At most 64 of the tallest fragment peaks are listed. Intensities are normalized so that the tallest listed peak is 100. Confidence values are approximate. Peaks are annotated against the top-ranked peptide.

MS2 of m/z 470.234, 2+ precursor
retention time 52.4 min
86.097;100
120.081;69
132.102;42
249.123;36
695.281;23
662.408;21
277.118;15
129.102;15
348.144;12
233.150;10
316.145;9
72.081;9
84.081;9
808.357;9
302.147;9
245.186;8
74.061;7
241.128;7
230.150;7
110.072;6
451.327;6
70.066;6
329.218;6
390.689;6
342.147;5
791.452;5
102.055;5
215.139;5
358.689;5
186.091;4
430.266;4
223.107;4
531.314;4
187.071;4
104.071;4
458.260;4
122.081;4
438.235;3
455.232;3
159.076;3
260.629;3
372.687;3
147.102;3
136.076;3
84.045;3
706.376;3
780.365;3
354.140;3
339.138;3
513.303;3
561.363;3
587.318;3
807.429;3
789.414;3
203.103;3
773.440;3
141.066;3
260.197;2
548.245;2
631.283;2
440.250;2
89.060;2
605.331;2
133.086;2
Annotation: 132.102 (y1 +L), 245.186 (y2 +I), 354.140 (b3 +SEH), 548.245 (b5 +PP), 695.281 (b6 +M(+15.99)), 348.144 (b6 2+), 808.357 (b7 +I), 631.283 (b6-CH4SO), 339.138 (b6-H2O 2+), 780.365 (a7), 438.235 (precursor-CH4SO 2+), 342.147 (internal PPM(+15.99)), 455.232 (internal PPM(+15.99)I), 70.066 (Imm-P), 84.045 (Imm-E-H2O), 86.097 (Imm-L/I), 102.055 (Imm-E), 110.072 (Imm-H)
Possible identities:
1) SEHPPM(+15.99)IL (0.90)
Modifications: oxidation on M6 | Share of listed intensity explained: 42% | Bond coverage: 4 of 7 | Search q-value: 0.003 | Source protein: WD repeat domain phosphoinositide-interacting protein 2 (WIPI2, Q9Y4P8) | Position in protein: 444-451 | Precursor neutral mass: 938.453 Da | Order taken from the database: S1-H3
Probable second peptide in the scan: FETKVTTL (2+, m/z 469.76): 233.150 (y2), 277.118 (b2), 561.363 (y5), 605.331 (b5), 662.408 (y6), 706.376 (b6), 791.452 (y7)

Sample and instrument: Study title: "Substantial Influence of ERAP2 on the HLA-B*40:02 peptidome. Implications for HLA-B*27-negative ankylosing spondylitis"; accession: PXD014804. The sample was obtained from Homo sapiens. Experimental condition: strain: HMy2.C1R transfected with HLA-B*40:02; material: B lymphoblastoid cells; extract: HLA class I-bound peptides (W6/32 immunoaffinity, acid elution). Enzyme: none (no digestion step). The instrument was Q Exactive, and the fragmentation method was HCD.